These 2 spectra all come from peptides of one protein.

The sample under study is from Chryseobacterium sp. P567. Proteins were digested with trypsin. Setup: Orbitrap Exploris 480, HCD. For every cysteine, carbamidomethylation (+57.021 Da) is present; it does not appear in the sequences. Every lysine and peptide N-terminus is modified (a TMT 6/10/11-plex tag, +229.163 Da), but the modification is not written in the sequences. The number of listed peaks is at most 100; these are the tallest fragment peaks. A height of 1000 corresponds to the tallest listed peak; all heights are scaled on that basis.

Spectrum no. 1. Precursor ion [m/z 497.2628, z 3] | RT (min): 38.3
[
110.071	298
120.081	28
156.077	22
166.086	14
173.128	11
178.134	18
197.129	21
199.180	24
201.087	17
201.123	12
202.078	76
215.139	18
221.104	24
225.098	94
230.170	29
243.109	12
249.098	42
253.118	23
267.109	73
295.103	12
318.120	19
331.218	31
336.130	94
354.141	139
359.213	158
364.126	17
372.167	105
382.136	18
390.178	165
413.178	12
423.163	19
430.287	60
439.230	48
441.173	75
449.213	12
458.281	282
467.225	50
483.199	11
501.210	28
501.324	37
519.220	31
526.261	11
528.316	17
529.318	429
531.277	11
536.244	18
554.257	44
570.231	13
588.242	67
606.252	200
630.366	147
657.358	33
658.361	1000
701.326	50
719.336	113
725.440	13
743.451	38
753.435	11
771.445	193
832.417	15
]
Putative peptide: EVAEILSEHSF
ID confidence: confident
Close rivals: none
Ion assignments: y1 166.086, y2 253.118, y3 390.178, y4 519.220, y5 606.252, y6 719.336, y7 832.417, b1 359.213, b2 458.281, b3 529.318, b4 658.361, b5 771.445, y3-H2O 372.167, y4-H2O 501.210, y5-H2O 588.242, y6-H2O 701.326, b5-H2O 753.435, a1 331.218, a2 430.287, a3 501.324, a4 630.366, a5 743.451, LS-CO internal 173.128, AE internal 201.087, LS internal 201.123, HS internal 225.098, EH-H2O internal 249.098, EH internal 267.109, SEH-H2O internal 336.130, SEH internal 354.141, SEHS internal 441.173, LSEH internal 467.225, immonium H 110.071, immonium F 120.081, tag ion 230.170

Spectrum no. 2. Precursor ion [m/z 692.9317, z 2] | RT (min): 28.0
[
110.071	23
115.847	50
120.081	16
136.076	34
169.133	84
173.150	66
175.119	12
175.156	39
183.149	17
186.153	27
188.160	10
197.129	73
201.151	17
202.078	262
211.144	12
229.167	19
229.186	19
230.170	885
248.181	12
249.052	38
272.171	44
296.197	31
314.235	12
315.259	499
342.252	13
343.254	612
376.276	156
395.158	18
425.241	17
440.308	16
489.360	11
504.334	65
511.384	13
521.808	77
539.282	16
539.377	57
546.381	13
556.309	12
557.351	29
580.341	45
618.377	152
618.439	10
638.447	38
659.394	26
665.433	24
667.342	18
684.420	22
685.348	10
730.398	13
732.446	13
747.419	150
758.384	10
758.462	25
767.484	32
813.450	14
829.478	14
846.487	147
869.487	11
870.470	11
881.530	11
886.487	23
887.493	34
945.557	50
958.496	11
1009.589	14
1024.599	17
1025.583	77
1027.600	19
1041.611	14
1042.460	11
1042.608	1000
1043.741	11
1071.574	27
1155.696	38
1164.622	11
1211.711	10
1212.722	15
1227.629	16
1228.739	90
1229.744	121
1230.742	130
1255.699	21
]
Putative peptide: IPVVENQK
ID confidence: confident
Close rivals: none
Ion assignments: y1 376.276, y2 504.334, y3 618.377, y4 747.419, y5 846.487, y6 945.557, y7 1042.608, y7++ 521.808, b1 343.254, b2 440.308, b3 539.377, b4 638.447, b5 767.484, b6 881.530, b7 1009.589, y4-NH3 730.398, y7-H2O 1024.599, y7-NH3 1025.583, a1 315.259, a3 511.384, p-NH3++ 684.420, PV-CO internal 169.133, PV internal 197.129, PVV internal 296.197, PVVE internal 425.241, PVVEN internal 539.282, PVVENQ internal 667.342, tag ion 230.170

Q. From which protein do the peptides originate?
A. CBS domain-containing protein (EU348_01205, A0A411DHM5, Chryseobacterium indologenes).

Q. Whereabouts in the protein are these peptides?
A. IPVVENQK (39-46), EVAEILSEHSF (104-114).

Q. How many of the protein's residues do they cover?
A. covered=19; length=142 residues; coverage=13%